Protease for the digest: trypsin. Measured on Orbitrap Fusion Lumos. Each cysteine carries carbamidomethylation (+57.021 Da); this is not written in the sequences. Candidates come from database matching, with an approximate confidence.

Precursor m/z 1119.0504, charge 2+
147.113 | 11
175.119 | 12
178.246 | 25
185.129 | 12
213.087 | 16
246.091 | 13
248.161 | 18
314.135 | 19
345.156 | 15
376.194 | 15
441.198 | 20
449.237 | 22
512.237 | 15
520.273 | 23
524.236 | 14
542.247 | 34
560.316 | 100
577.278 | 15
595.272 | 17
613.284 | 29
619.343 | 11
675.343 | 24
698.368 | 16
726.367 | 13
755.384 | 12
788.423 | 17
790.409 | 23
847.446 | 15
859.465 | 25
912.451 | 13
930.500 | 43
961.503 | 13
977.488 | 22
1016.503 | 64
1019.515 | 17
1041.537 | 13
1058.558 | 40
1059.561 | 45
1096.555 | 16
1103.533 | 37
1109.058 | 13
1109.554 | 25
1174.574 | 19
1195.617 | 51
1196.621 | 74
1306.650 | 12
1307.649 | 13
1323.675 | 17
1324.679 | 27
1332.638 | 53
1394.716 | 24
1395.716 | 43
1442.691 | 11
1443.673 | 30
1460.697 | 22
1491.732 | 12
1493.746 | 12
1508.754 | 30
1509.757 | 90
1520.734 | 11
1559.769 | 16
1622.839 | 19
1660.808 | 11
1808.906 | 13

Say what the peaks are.
y1 +K at 147.113 | y2 +T at 248.161 | y4 +SN at 449.237 | y5 +A at 520.273 | y6 +V at 619.343 | y8 +GN at 790.409 | y10 +PE at 1016.503 | y11 +S at 1103.533 | y12 +A at 1174.574 | y14 +GT at 1332.638 | y15 +Q at 1460.697 | y16 +V at 1559.769 | y17 +T at 1660.808 | b2 +AL at 185.129 | b5 +MNF at 577.278 | y15-H2O at 1442.691 | y15-NH3 at 1443.673

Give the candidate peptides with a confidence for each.
- ALMNFTVQGTASPEGNVASNTK: 99%
Probable second peptide in the scan: TPDLDAINAQHQAALDALNSR/2 at m/z 1117.56, with y1 at 175.119 | b3 at 314.135 | y3 at 376.194 | b5 at 542.247 | y5 at 560.316 | b6 at 613.284 | y6 at 675.343 | b7 at 726.367 | y7 at 788.423 | y8 at 859.465 | y9 at 930.500 | y10 at 1058.558 | y11 at 1195.617 | y12 at 1323.675 | y13 at 1394.716 | y14 at 1508.754